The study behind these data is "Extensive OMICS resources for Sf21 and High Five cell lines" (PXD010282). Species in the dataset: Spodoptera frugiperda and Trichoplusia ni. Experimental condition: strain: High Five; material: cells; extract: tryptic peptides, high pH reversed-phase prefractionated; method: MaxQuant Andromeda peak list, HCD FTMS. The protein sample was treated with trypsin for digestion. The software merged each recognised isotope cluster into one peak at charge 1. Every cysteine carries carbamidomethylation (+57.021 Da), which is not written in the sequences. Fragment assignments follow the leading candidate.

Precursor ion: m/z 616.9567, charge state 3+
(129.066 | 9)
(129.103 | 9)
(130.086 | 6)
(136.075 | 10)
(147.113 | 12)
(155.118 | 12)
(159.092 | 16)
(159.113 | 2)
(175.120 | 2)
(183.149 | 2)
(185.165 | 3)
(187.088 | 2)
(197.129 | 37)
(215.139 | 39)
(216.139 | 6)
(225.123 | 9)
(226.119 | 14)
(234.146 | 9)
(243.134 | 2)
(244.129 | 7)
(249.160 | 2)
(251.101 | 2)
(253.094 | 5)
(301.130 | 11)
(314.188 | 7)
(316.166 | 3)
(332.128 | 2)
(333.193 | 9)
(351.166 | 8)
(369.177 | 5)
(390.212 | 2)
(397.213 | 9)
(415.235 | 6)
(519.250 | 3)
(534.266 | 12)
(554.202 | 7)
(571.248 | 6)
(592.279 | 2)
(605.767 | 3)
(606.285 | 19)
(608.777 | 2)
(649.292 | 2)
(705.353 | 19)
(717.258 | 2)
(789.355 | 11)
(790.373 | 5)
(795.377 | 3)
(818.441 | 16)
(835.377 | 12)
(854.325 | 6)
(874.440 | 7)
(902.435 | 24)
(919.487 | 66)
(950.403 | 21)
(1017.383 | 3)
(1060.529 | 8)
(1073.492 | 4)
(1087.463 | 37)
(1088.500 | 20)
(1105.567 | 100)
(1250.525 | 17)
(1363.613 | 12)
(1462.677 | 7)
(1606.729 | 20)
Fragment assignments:
147.113 → y1 +K
234.146 → y2 +S
397.213 → y3 +Y
534.266 → y4 +H
649.292 → y5 +D
835.377 → y6 +W
950.403 → y7 +D
1087.463 → y8 +H
1250.525 → y9 +Y
1363.613 → y10 +I
1462.677 → y11 +V
1606.729 → y13 +GS
243.134 → b2 +EI
129.103 → y1-H2O
130.086 → y1-NH3
225.123 → b2-H2O
369.177 → b4-H2O
215.139 → a2
226.119 → internal-GSV-H2O
244.129 → internal-GSV
554.202 → internal-HDWD
136.075 → imm(Y)
159.092 → imm(W)
Call: EIGSVIYHDWDHYSK
Match confidence: high, 99%
PTMs: none
Calculated mass: 1847.8479 Da
Explained intensity: 39%
Bond coverage: 12 of 14
Protein match: Uncharacterized protein LOC113495996 (LOC113495996, A0A7E5VRD6)
Organism: Trichoplusia ni
Order taken from the database: E1-I2, G3-S4